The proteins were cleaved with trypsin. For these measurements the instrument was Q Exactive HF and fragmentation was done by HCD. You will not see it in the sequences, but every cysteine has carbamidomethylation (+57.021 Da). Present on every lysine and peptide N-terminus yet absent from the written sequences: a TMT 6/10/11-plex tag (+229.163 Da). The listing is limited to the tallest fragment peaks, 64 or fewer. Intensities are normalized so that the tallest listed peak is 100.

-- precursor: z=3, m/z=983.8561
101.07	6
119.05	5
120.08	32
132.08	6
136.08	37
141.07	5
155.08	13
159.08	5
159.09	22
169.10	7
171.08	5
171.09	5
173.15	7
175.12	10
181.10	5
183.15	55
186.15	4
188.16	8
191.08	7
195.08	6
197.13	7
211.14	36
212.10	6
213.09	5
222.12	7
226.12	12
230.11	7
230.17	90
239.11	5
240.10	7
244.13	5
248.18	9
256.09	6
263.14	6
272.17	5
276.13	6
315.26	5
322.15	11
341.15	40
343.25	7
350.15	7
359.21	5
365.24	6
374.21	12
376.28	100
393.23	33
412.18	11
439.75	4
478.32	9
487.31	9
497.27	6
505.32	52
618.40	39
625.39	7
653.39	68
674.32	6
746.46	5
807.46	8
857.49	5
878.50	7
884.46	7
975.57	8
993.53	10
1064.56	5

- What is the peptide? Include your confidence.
  YIFPGADASTPLYWYTQQLEK (confidence 99%)

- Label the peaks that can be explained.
  101.07 [imm. Q] | 120.08 [imm. F] | 136.08 [imm. Y] | 141.07 [AS-H2O internal] | 155.08 [PG internal] | 159.08 [AS internal] | 159.09 [imm. W] | 183.15 [PL-CO internal] | 211.14 [PL internal] | 212.10 [TQ-H2O internal] | 226.12 [PGA internal] | 230.11 [TQ internal] | 230.17 [whole tag] | 322.15 [YW-CO internal] | 341.15 [PGAD internal] | 350.15 [YW internal] | 365.24 [a1] | 374.21 [PLY internal] | 376.28 [y1] | 393.23 [b1] | 412.18 [PGADA internal] | 478.32 [a2] | 487.31 [y2-H2O] | 505.32 [y2] | 618.40 [y3] | 625.39 [a3] | 653.39 [b3] | 746.46 [y4] | 807.46 [b5] | 857.49 [y5-NH3] | 878.50 [b6] | 975.57 [y6] | 993.53 [b7] | 1064.56 [b8]

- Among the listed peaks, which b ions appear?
  b1, b3, b5, b6, b7 and b8.

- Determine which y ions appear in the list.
  y1, y2, y3, y4 and y6.